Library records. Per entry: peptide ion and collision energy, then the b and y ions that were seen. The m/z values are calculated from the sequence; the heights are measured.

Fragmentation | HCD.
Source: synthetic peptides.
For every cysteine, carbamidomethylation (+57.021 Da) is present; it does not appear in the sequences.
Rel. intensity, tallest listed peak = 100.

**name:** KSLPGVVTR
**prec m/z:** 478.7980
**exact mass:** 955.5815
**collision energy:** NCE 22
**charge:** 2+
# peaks
175.119 (3.7) = y1
216.134 (9.3) = b2
276.167 (1.7) = y2
314.692 (8.3) = y6(2+)
329.218 (31.0) = b3
371.235 (12.1) = y7(2+)
375.235 (2.7) = y3
426.271 (1.3) = b4
474.303 (0.7) = y4
531.325 (6.3) = y5
582.361 (1.3) = b6
628.378 (100.0) = y6
681.429 (1.1) = b7
741.462 (18.5) = y7
782.477 (1.4) = b8
828.494 (60.6) = y8

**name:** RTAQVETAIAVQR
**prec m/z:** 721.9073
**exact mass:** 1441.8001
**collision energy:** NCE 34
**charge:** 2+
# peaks
175.119 (100.0) = y1
258.156 (3.6) = b2
303.178 (11.7) = y2
329.193 (2.9) = b3
393.709 (9.9) = b7(2+)
402.246 (5.5) = y3
429.227 (16.3) = b8(2+)
457.252 (9.1) = b4
473.283 (11.0) = y4
485.769 (15.0) = b9(2+)
521.288 (13.3) = b10(2+)
556.320 (5.8) = b5
570.822 (2.0) = b11(2+)
586.367 (7.5) = y5
657.404 (13.0) = y6
685.363 (26.8) = b6
758.452 (33.2) = y7
786.410 (8.9) = b7
857.448 (38.5) = b8
887.495 (22.5) = y8
970.532 (30.1) = b9
986.563 (19.8) = y9
1041.569 (44.9) = b10
1114.621 (7.9) = y10
1140.637 (30.2) = b11
1185.659 (20.7) = y11
1268.696 (33.2) = b12
1286.706 (36.8) = y12

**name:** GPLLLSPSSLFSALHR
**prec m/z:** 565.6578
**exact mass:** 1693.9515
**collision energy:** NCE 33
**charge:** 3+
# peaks
155.081 (66.1) = b2
175.119 (16.6) = y1
268.166 (59.4) = b3
381.250 (14.9) = b4
425.262 (10.7) = y3
496.299 (21.9) = y4
509.277 (11.7) = y9(2+)
557.804 (100.0) = y10(2+)
583.331 (40.8) = y5
601.320 (66.4) = y11(2+)
657.862 (18.8) = y12(2+)
730.399 (54.9) = y6
843.484 (17.8) = y7
930.516 (15.9) = y8
1017.548 (11.6) = y9
1114.600 (36.2) = y10

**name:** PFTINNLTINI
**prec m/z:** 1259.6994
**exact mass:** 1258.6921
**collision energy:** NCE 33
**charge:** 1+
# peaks
245.128 (44.8) = b2
346.176 (100.0) = b3
459.260 (31.9) = b4
573.303 (37.3) = b5
687.346 (37.1) = b6
800.430 (38.1) = b7
901.478 (9.5) = b8

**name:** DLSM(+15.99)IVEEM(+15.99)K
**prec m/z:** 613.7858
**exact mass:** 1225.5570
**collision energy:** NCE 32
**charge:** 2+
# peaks
147.113 (18.8) = y1
229.118 (52.5) = b2
294.148 (39.5) = y2
316.150 (19.1) = b3
423.191 (24.9) = y3
456.214 (13.7) = y7(2+)
463.186 (21.2) = b4
499.730 (13.5) = y8(2+)
552.233 (61.7) = y4
576.270 (10.6) = b5
651.302 (100.0) = y5
764.386 (96.6) = y6
911.421 (16.6) = y7
998.453 (51.1) = y8

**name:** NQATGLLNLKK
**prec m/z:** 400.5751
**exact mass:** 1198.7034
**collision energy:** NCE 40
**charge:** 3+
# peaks
147.113 (63.6) = y1
243.109 (44.2) = b2
251.671 (4.2) = y4(2+)
275.208 (97.2) = y2
308.213 (20.3) = y5(2+)
314.146 (14.9) = b3
364.755 (11.7) = y6(2+)
388.292 (57.0) = y3
393.266 (16.3) = y7(2+)
443.790 (13.7) = y8(2+)
472.215 (6.1) = b5
502.335 (100.0) = y4
615.419 (92.5) = y5
728.503 (13.0) = y6
785.524 (37.8) = y7
886.572 (4.9) = y8

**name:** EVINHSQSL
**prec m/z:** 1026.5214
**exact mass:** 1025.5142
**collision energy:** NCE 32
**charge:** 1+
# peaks
219.134 (5.4) = y2
229.118 (21.9) = b2
342.202 (12.3) = b3
434.225 (6.4) = y4
456.245 (15.5) = b4
571.283 (100.0) = y5
593.304 (80.3) = b5
680.336 (66.9) = b6
685.326 (55.1) = y6
798.410 (27.0) = y7
808.395 (33.8) = b7
895.427 (28.2) = b8

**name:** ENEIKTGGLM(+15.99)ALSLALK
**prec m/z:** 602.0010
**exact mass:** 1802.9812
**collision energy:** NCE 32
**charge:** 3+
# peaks
147.113 (27.9) = y1
244.093 (20.0) = b2
260.197 (20.9) = y2
322.721 (1.3) = y6(2+)
331.234 (21.3) = y3
373.135 (14.0) = b3
431.757 (12.9) = y8(2+)
444.318 (11.9) = y4
486.219 (1.6) = b4
488.299 (3.3) = y9(2+)
516.810 (6.2) = y10(2+)
531.350 (70.0) = y5
545.266 (3.2) = b10(2+)
595.844 (1.9) = y12(2+)
644.434 (56.5) = y6
659.892 (38.1) = y13(2+)
715.471 (100.0) = y7
780.955 (12.6) = y15(2+)
837.977 (4.8) = y16(2+)
862.507 (23.9) = y8
942.489 (6.6) = b9
1089.634 (5.6) = y11
1190.681 (8.5) = y12

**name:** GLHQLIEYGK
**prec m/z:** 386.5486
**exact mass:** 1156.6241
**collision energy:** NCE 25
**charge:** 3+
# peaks
147.113 (15.7) = y1
171.113 (3.0) = b2
204.134 (44.2) = y2
275.161 (9.4) = b5(2+)
305.166 (1.6) = y5(2+)
308.172 (7.2) = b3
331.703 (2.3) = b6(2+)
367.198 (48.5) = y3
436.230 (31.6) = b4
494.267 (10.2) = y8(2+)
496.240 (100.0) = y4
549.314 (88.6) = b5
609.324 (16.5) = y5
662.398 (9.2) = b6
791.441 (1.9) = b7

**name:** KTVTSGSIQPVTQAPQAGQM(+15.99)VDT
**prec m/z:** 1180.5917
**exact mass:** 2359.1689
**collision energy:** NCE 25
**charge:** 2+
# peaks
329.218 (2.4) = b3
481.196 (7.8) = y4
609.255 (4.2) = y5
661.352 (3.5) = b7
666.276 (8.3) = y6
737.313 (15.0) = y7
774.436 (24.2) = b8
865.372 (4.5) = y8
902.494 (88.3) = b9
940.497 (6.1) = b19(2+)
962.425 (100.0) = y9
1014.015 (18.2) = b20(2+)
1033.462 (32.6) = y10
1063.549 (13.7) = b21(2+)
1098.615 (30.5) = b11
1121.063 (10.5) = b22(2+)
1161.521 (8.2) = y11
1199.663 (9.9) = b12
1262.568 (8.9) = y12
1327.722 (16.2) = b13
1398.759 (34.1) = b14
1458.689 (14.4) = y14

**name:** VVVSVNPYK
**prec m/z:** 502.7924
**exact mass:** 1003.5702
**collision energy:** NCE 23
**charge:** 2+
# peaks
147.113 (0.8) = y1
199.144 (41.8) = b2
298.213 (4.4) = b3
385.245 (1.4) = b4
403.724 (7.4) = y7(2+)
407.229 (4.0) = y3
453.258 (1.5) = y8(2+)
521.272 (3.1) = y4
598.356 (0.5) = b6
620.340 (5.3) = y5
707.372 (29.7) = y6
806.441 (100.0) = y7
858.472 (0.3) = b8
905.509 (6.3) = y8

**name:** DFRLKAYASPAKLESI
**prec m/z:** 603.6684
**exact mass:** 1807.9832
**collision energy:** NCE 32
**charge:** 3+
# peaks
132.102 (84.2) = y1
219.134 (100.0) = y2
366.214 (18.5) = b6(2+)
379.226 (74.0) = y7(2+)
419.204 (15.2) = b3
422.742 (13.8) = y8(2+)
447.745 (21.7) = b7(2+)
461.261 (14.4) = y4
483.264 (12.8) = b8(2+)
526.780 (13.9) = b9(2+)
532.288 (13.8) = b4
589.356 (16.4) = y5
610.825 (17.1) = b11(2+)
660.383 (38.9) = b5
660.393 (38.9) = y6
731.414 (47.5) = b13(2+)
731.420 (47.5) = b6
757.445 (97.8) = y7
795.936 (42.6) = b14(2+)
844.477 (45.4) = y8
915.515 (18.4) = y9
965.520 (16.8) = b8
1052.552 (25.5) = b9

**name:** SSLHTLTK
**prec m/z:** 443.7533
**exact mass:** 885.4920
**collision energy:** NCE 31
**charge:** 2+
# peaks
147.113 (100.0) = y1
175.071 (12.7) = b2
248.160 (31.6) = y2
300.179 (36.5) = y5(2+)
356.721 (23.4) = y6(2+)
361.245 (11.3) = y3
400.237 (12.5) = y7(2+)
425.214 (13.7) = b4
462.292 (46.5) = y4
526.262 (26.3) = b5
599.351 (57.7) = y5
712.435 (28.5) = y6

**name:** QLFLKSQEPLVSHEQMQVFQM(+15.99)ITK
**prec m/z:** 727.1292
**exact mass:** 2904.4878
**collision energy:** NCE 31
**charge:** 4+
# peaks
147.113 (25.2) = y1
242.150 (32.4) = b2
248.160 (37.3) = y2
361.245 (8.7) = y3
389.218 (7.3) = b3
392.207 (16.7) = y6(2+)
441.741 (3.8) = y7(2+)
508.280 (16.3) = y4
546.295 (3.4) = b14(3+)
632.661 (11.2) = b16(3+)
635.320 (6.8) = y10(2+)
636.339 (34.2) = y5
644.662 (13.4) = y16(3+)
708.370 (8.4) = b18(3+)
717.429 (10.1) = b6
768.371 (10.0) = y12(2+)
783.407 (100.0) = y6
802.071 (11.8) = y20(3+)
811.887 (16.9) = y13(2+)
818.938 (10.5) = b14(2+)
839.766 (7.8) = y21(3+)
861.421 (19.3) = y14(2+)
882.475 (52.9) = y7
882.968 (7.6) = b15(2+)
888.789 (26.2) = y22(3+)
917.963 (15.8) = y15(2+)
920.468 (6.9) = b23(3+)
926.484 (14.5) = y23(3+)
948.488 (27.3) = b16(2+)
966.490 (64.0) = y16(2+)
974.531 (6.3) = b8
1010.534 (20.0) = y8
1012.517 (9.6) = b17(2+)
1031.011 (7.9) = y17(2+)
1071.583 (5.8) = b9
1138.556 (11.4) = y19(2+)
1141.574 (14.2) = y9
1269.633 (5.7) = y10
1398.676 (6.2) = y11